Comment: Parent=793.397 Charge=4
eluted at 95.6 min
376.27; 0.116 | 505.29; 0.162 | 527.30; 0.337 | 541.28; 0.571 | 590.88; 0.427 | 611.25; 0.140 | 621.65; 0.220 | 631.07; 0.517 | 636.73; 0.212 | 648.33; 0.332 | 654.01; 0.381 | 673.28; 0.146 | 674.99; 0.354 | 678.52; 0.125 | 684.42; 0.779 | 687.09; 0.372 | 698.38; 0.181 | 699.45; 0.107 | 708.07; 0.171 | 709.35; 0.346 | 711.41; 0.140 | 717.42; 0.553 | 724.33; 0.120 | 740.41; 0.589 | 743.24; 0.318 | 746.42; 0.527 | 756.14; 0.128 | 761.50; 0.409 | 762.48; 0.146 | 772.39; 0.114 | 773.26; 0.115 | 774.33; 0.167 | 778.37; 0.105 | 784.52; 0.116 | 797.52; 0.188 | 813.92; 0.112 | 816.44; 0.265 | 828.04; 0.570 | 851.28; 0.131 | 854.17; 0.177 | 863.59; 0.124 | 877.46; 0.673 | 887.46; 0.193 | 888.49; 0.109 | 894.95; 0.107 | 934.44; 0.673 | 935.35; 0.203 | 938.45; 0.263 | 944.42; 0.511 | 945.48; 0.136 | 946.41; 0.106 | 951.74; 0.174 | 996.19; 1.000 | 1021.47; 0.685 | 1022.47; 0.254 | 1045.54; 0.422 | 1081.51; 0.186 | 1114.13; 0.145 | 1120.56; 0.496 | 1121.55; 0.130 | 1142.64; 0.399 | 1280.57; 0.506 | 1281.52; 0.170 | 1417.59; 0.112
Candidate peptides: {"(+229.16)-DSIQTLGHVDSSGQVHC(+57.02)VSPLLYESGR": "99%"}
Mods: a TMT 6/10/11-plex tag on the N-terminus and carbamidomethylation on C17
Formula: C132[13C]4H217N38[15N]O46S
Calculated mass: 3169.5665 Da
Cleavages seen: 18 of 26
Protein match: Sushi domain-containing protein 2 (SUSD2, Q9UGT4)
Protein positions: 99-125
Measured neutral mass: 3169.559 Da
Explained peaks: 611.25 [y5], 724.33 [y6], 934.44 [y8], 1021.47 [y9], 1120.56 [y10], 1280.57 [y11], 1417.59 [y12], 709.35 [y12 2+], 851.28 [y15 2+], 894.95 [y16 2+], 938.45 [y17 2+], 996.19 [y18 2+], 1045.54 [y19 2+], 1114.13 [y20 2+], 743.24 [y20 3+], 1142.64 [y21 2+], 673.28 [b4], 774.33 [b5], 887.46 [b6], 944.42 [b7], 1081.51 [b8], 541.28 [b8 2+], 590.88 [b9 2+], 648.33 [b10 2+], 828.04 [b14 2+], 877.46 [b15 2+], 631.07 [b16 3+], 684.42 [b17 3+], 717.42 [b18 3+], 816.44 [b21 3+], 854.17 [b22 3+], 951.74 [b24 3+], 813.92 [y14-H2O 2+], 527.30 [b3-H2O], 746.42 [b19 3+ or a5], 888.49 [b6 isotope], 935.35 [y8 isotope], 945.48 [b7 isotope], 1022.47 [y9 isotope], 1121.55 [y10 isotope], 1281.52 [y11 isotope]

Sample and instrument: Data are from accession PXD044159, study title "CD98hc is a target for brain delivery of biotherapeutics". The biological source of the sample is Homo sapiens. The enzyme used for digestion was trypsin. Fragmentation by CID; spectra measured on Orbitrap Fusion. Fragments were measured at unit resolution, so match them within 0.5 m/z.